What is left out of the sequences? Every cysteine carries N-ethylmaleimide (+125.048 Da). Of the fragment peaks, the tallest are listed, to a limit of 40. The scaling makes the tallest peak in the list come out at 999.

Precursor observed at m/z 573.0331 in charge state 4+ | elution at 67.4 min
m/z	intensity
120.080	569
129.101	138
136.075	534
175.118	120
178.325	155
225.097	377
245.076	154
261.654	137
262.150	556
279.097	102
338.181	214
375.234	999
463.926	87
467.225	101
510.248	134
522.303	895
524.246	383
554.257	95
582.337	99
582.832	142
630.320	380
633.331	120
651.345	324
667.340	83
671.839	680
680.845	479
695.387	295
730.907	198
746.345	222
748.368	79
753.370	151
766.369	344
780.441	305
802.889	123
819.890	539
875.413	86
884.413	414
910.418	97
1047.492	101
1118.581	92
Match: SHLESLGADHVLTYDEFLSR
Posterior probability: 99%
Alternatives: none
Molecular formula: C101H153N27O34
Calculated mass: 2288.1073 Da
Precursor mass error: -1.8 ppm
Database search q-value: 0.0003
Stretches of unproven order: S1-H2, G7-D9, V11-L12
Assigned peaks: Imm-F 120.080, Imm-Y 136.075, y1 175.118, b2 225.097, int(DE) 245.076, y4 2+ 261.654, y2 262.150, int(YD) 279.097, b3 338.181, y3 375.234, b4 467.225, y4 522.303, b10 2+ 524.246, b5 554.257, b12 2+ 630.320, y5-H2O 633.331, y5 651.345, b6 667.340, b13-H2O 2+ 671.839, b13 2+ 680.845, y6-H2O 748.368, b14-H2O 2+ 753.370, y6 766.369, y14-H2O 2+ 802.889, b15 2+ 819.890, b16-H2O 2+ 875.413, b16 2+ 884.413, b9 910.418, b10 1047.492

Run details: Species listed for the study: Yarrowia lipolytica and Rhodotorula toruloides. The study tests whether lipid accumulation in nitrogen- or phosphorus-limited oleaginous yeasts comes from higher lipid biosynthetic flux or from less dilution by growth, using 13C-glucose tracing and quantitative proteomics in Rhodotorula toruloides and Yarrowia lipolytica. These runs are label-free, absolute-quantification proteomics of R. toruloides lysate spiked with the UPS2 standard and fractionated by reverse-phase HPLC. The sample: strain: IFO0880; material: cells; method: label-free data-dependent acquisition, Orbitrap Fusion Lumos. Protease used: trypsin. Fragment ions were generated by HCD.